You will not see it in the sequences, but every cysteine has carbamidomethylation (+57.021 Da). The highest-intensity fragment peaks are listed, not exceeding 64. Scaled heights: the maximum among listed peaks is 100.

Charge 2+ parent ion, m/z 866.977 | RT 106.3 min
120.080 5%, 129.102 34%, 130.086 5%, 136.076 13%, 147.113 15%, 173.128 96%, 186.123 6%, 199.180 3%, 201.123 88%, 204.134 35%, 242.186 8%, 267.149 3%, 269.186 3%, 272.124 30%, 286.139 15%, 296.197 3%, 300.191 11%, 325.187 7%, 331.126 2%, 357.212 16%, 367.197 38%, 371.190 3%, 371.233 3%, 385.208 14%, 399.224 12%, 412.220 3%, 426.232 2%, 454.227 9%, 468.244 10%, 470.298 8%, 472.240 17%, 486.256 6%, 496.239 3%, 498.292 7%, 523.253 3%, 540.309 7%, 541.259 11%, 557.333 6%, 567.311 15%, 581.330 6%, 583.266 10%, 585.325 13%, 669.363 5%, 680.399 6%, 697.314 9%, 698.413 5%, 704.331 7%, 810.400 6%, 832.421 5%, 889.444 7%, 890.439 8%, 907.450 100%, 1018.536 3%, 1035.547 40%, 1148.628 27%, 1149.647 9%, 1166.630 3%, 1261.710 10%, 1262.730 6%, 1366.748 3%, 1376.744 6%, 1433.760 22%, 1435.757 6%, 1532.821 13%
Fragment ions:
147.113: y1
204.134: y2
367.197: y3
496.239: y4
583.266: y5
697.314: y6
810.400: y7
907.450: y8
454.227: y8++
1035.547: y9
1148.628: y10
1261.710: y11
1376.744: y12
1433.760: y13
1532.821: y14
201.123: b2
300.191: b3
357.212: b4
472.240: b5
585.325: b6
698.413: b7
1366.748: b13
129.102: y1-H2O
130.086: y1-NH3
186.123: y2-H2O
889.444: y8-H2O
567.311: b6-H2O
680.399: b7-H2O
173.128: a2
557.333: a6
242.186: internal LK
272.124: internal VGD
286.139: internal GDL
325.187: internal PLN
331.126: internal NSE
371.190: internal VVGD
385.208: internal VGDL
399.224: internal GDLL
412.220: internal PLNS
470.298: internal DLLK
541.259: internal PLNSE
136.076: immonium Y
890.439: y8-H2O isotope
First choice: TVVGDLLKPLNSEYGK [0.99]
PTMs: none
Theoretical neutral mass: 1731.9407 Da
Intensity explained: 88%
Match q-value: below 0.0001
Precursor neutral mass: 1731.939 Da

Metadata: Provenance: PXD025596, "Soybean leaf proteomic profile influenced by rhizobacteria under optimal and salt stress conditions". The sample was obtained from Glycine max. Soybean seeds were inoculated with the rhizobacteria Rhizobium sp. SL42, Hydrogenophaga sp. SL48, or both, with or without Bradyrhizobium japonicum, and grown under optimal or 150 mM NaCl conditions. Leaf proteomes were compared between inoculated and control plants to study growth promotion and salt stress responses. Sample details: material: leaf; setting: growth chamber, vermiculite; time: 28 days after planting. The sample was digested using trypsin. The mass spectrometer used for acquisition was Q Exactive HF.